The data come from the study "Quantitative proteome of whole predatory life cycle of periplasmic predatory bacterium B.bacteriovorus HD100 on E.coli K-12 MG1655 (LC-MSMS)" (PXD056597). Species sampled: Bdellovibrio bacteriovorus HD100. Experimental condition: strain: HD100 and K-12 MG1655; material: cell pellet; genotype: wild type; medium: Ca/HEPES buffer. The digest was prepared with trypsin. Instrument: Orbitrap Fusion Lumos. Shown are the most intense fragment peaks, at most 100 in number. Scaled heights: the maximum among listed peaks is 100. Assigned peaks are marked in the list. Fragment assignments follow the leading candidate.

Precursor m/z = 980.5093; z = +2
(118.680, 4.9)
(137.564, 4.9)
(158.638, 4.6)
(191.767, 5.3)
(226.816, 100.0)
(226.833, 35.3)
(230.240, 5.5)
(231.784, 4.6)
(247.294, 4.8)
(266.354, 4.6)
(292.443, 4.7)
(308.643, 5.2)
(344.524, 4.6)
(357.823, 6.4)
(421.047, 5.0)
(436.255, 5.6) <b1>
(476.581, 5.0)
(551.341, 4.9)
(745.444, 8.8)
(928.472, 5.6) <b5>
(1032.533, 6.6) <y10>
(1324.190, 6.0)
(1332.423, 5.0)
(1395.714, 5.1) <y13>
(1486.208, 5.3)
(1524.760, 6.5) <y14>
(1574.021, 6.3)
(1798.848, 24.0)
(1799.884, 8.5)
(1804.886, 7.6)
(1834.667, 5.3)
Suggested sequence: (tmtpro)-MEYTVIGNTVNTASR
How sure: uncertain, 60%